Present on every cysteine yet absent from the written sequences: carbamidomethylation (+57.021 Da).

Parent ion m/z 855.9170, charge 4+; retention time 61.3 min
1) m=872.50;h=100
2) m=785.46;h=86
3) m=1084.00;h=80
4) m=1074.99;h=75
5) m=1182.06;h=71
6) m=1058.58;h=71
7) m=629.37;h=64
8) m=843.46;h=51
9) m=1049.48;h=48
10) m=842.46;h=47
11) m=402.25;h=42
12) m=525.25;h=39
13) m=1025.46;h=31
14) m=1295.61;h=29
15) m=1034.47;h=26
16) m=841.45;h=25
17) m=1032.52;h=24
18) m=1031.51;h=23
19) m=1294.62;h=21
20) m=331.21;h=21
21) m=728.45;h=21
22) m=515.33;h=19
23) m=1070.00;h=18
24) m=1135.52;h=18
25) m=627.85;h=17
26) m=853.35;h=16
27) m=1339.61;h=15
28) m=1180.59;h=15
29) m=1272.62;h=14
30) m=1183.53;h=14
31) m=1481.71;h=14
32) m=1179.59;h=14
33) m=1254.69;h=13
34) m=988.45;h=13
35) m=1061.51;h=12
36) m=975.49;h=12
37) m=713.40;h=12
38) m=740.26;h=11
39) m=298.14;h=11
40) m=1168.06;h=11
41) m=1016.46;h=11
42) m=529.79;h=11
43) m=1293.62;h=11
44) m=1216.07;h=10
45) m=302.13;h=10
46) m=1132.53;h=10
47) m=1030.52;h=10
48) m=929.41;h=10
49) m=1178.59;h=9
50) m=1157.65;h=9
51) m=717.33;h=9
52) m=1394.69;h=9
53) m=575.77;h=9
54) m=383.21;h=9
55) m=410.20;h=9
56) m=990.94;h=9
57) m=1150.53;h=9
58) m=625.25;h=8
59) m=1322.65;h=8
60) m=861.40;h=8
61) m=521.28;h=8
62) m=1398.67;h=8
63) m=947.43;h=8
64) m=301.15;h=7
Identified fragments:
y3 331.21
y4 402.25
y5 515.33
y6 629.37
y7 728.45
y8 785.46
y9 872.50
y10 1058.58
y10 2+ 529.79
y11 1157.65
y12 1254.69
y12 2+ 627.85
b9 929.41
b13 1398.67
b16 2+ 861.40
b18 2+ 947.43
b19 2+ 990.94
b20 2+ 1034.47
b21 2+ 1084.00
b22 2+ 1132.53
b23 2+ 1182.06
y10-NH3 2+ 521.28
b20-H2O 2+ 1025.46
b21-H2O 2+ 1074.99
int(PVW) 383.21
Call: LGCSTSSVHGWIIGEHGDSSVPVWSGVNIAGVR - very likely
Modified residues: only the fixed ones
Formula: C149H230N44O47S
Theoretical neutral mass: 3419.6681 Da
Precursor mass error: -8.5 ppm
Bond coverage: 16 of 32
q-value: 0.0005
From protein: L-lactate dehydrogenase (PSYICH_LOCUS23, A0A9P0CCN5)
Location: 178-210

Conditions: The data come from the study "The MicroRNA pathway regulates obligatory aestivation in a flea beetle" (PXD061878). Material from Psylliodes chrysocephalus was analysed. Proteolysis: trypsin. Peptides were fragmented with HCD and the spectra were recorded on Q Exactive.